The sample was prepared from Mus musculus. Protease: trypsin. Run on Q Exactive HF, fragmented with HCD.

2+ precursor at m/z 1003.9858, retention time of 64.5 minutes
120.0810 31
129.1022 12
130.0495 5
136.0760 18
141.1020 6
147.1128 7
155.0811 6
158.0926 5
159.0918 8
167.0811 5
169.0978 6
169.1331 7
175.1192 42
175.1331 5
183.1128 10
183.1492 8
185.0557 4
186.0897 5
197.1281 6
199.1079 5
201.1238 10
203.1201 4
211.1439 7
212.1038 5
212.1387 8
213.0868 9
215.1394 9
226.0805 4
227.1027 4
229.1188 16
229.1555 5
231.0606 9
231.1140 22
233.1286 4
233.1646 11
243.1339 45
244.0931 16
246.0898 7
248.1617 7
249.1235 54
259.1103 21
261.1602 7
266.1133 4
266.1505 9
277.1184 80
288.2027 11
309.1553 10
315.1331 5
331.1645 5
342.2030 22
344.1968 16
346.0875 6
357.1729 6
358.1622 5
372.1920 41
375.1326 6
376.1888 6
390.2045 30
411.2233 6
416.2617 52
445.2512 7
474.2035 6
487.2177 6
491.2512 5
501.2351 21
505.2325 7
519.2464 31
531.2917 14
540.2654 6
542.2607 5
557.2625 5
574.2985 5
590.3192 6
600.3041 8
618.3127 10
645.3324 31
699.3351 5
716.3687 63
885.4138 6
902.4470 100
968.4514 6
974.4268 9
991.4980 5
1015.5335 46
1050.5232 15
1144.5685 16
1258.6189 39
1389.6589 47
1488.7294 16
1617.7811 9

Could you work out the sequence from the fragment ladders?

Precursor m/z 1003.9858, charge 2+, neutral mass 2005.957 Da.

Starting from water plus a proton (19.018), the y series reads from the C-terminus:
y1 175.1192: +156.1014 = R
y2 288.2027: +113.0835 = L/I
y3 416.2617: +128.0590 = Q
y4 531.2917: +115.0300 = D
y5 645.3324: +114.0407 = N
y6 716.3687: +71.0363 = A
y7 902.4470: +186.0783 = W
y8 1015.5335: +113.0865 = L/I
y9 1144.5685: +129.0350 = E
y10 1258.6189: +114.0504 = N
y11 1389.6589: +131.0400 = M
y12 1488.7294: +99.0705 = V
y13 1617.7811: +129.0517 = E
The last y ion falls 389.18 short of MH+, which corresponds to a gap, not read here

b fragments, read from the N-terminus, starting with one proton (1.007):
b2 277.1184: +276.1111 = a gap that fits E + F (order open)
b3 390.2045: +113.0861 = L/I
b4 519.2464: +129.0419 = E
b5 618.3127: +99.0663 = V

Reading, N- to C-terminus: (276.1111 Da)LEVMNELWANDQLR (unresolved stretches are given as masses). L = Leu or Ile.

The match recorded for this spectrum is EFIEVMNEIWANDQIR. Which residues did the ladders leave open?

276.1111 Da is EF, whose residues add up to 276.111.
Calculated mass 2005.957 Da; observed 2005.957 Da.

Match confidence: high
Peak identities: y1 = 175.1192, y2 = 288.2027, y3 = 416.2617, y4 = 531.2917, y5 = 645.3324, y6 = 716.3687, y7 = 902.4470, y8 = 1015.5335, y9 = 1144.5685, y10 = 1258.6189, y11 = 1389.6589, y12 = 1488.7294, y13 = 1617.7811, b2 = 277.1184, b3 = 390.2045, b4 = 519.2464, b5 = 618.3127, y1-NH3 = 158.0926, b2-H2O = 259.1103, b3-H2O = 372.1920, b4-H2O = 501.2351, b5-H2O = 600.3041, b8-H2O = 974.4268, a2 = 249.1235, a4 = 491.2512, a5 = 590.3192, internal-EV-CO = 201.1238, internal-IE-CO = 215.1394, internal-NE-H2O = 226.0805, internal-EV = 229.1188, internal-FI-CO = 233.1646, internal-IE = 243.1339, internal-NE = 244.0931, internal-MN = 246.0898, internal-FI = 261.1602, internal-IEV = 342.2030, internal-MNE = 375.1326, internal-EVMN = 474.2035, Imm-F = 120.0810, Imm-W = 159.0918